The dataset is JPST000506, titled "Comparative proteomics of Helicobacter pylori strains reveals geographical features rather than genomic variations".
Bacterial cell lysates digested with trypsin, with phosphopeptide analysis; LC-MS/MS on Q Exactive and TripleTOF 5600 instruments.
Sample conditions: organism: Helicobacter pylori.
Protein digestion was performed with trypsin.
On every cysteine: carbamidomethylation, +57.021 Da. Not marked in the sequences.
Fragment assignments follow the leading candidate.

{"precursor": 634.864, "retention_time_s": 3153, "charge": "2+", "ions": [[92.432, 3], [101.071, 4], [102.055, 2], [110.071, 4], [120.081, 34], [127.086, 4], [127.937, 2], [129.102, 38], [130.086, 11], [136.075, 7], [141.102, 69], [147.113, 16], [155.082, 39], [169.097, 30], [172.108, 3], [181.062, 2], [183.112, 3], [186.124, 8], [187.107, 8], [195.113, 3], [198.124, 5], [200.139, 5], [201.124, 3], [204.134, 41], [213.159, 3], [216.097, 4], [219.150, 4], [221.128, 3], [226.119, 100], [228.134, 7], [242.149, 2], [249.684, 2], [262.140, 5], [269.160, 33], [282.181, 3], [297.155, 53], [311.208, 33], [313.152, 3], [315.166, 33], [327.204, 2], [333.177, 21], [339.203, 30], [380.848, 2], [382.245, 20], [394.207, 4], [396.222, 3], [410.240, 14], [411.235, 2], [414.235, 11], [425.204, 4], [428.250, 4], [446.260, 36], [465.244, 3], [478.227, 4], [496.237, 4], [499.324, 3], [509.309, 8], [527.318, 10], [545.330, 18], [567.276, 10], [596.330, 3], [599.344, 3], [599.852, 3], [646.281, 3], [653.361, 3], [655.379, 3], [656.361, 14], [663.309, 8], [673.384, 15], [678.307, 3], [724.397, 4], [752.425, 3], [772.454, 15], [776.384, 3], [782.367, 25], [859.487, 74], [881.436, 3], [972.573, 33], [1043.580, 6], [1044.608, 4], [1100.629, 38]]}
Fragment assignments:
- y1 +K, 147.113
- y2 +G, 204.134
- y3 +E, 333.177
- y4 +L, 446.260
- y5 +V, 545.330
- y6 +Q, 673.384
- y7 +V, 772.454
- y8 +S, 859.487
- y9 +I, 972.573
- y11 +GA, 1100.629
- y12^2+ +P, 599.344
- b2 +AP, 169.097
- b3 +G, 226.119
- b4 +A, 297.155
- b5 +I, 410.240
- b8 +SVQ, 724.397
- y1-H2O, 129.102
- y1-NH3, 130.086
- y2-H2O, 186.124
- y2-NH3, 187.107
- y3-H2O, 315.166
- y4-H2O, 428.250
- y5-H2O, 527.318
- y6-H2O, 655.379
- y6-NH3, 656.361
- a2, 141.102
- a3, 198.124
- a4, 269.160
- a5, 382.245
- PG-CO internal, 127.086
- PG internal, 155.082
- IS-H2O internal, 183.112
- IS internal, 201.124
- VL internal, 213.159
- VQ internal, 228.134
- GAI internal, 242.149
- VQV internal, 327.204
- PGAI internal, 339.203
- SVQV internal, 414.235
- imm. Q, 101.071
- imm. E, 102.055
First choice: APGAISVQVLEGK, high, 99%
Molecular formula: C56H97N15O18
Monoisotopic mass: 1267.7136 Da
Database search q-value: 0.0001
Neutral mass: 1267.713 Da
Order not shown by the fragments: none
Further peaks fit a co-eluting peptide: AKYDANITFVSQAAYDK (3+, m/z 635.65): b2 200.139, y2 262.140, y3 425.204, b4 478.227, y4 496.237, y5 567.276, b6 663.309, y7 782.367, y8 881.436